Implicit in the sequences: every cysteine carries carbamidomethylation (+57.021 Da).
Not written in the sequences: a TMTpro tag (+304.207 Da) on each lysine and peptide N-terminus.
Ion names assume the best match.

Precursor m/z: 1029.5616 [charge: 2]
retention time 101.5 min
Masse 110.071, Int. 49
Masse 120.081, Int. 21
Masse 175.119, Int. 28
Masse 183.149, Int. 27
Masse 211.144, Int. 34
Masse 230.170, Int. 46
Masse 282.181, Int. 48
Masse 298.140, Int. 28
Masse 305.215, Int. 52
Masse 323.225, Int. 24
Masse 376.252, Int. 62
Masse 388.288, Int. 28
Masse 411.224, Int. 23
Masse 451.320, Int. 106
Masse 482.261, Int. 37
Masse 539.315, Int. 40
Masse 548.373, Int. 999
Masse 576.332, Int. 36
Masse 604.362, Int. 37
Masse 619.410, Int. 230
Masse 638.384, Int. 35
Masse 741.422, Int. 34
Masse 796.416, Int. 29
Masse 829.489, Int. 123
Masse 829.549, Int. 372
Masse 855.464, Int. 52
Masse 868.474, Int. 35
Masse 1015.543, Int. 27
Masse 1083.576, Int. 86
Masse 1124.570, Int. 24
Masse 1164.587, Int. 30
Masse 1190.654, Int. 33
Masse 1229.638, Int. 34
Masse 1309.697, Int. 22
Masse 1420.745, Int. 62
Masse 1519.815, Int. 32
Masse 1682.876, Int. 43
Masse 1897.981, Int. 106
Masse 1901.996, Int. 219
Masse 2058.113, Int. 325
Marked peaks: y1+ +R (175.119), y8+ (829.489), y11+ +FVD (1190.654), y13+ +TE (1420.745), y14+ +V (1519.815), y15+ +Y (1682.876), b1+ +A (376.252), b2+ +Y (539.315), b3+ +V (638.384), b5+ +TE (868.474), b6+ +F (1015.543), b8+ +VD (1229.638), prec+ (2058.113), Imm-F (120.081), intact tag (305.215)
Putative peptide: AYVTEFVDLGNVSALR
Conf.: 0.90
Mods: only the fixed ones
Mass error: -1.5 ppm
Cleavages seen: 7 of 15
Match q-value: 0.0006
Precursor neutral mass: 2057.109 Da
Specificity: one end was not made by the enzyme
Residues the ladder does not order: T4-E5, V7-D8, L9-L15

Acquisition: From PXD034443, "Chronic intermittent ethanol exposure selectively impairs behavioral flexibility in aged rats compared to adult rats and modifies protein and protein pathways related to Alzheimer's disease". The sample was obtained from Rattus norvegicus. Experimental condition: material: hippocampus; time: young adult (8 weeks old at start); tmt mix: ethanol gavage and water gavage rats; fraction: 6. Digest: trypsin. The instrument was Q Exactive HF.